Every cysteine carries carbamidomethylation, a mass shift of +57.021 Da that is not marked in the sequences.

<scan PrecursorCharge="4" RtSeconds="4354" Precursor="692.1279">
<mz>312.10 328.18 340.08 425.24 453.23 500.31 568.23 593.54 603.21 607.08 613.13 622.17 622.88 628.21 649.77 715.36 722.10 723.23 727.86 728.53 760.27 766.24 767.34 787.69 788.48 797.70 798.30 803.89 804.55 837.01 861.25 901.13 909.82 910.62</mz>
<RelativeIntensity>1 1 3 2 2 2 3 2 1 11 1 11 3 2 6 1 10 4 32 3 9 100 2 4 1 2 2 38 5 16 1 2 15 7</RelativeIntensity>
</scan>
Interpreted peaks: y11++ = 622.17, y13++ +SL = 722.10, y14++ +M = 787.69, y16++ +PF = 909.82, y16+++ = 607.08, y19+++ +FSK = 727.86, y20+++ +D = 766.24, y21+++ +I = 803.89, b3-H2O = 340.08, b4-H2O = 453.23, b5-H2O = 568.23
Matches:
1. EEVIDFSKPFMSLGISIMIKKPQK	0.99
Elemental formula: C127H209N29O35S2
Theoretical neutral mass: 2764.4907 Da
Explained intensity: 75%
Bonds covered: 7 of 23
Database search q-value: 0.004
Measured neutral mass: 2764.482 Da

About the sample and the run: Species listed for the study: Mus musculus and Rattus norvegicus. Experimental condition: method: Orbitrap Elite, nanoLC-MS/MS, CID top-10, positive; genotype: wild type; treatment: affinity purification with anti-GluA1-4 antibody mix. The digest was prepared with trypsin. Precursor fragmentation: CID. Fragment m/z values are accurate only to about 0.5.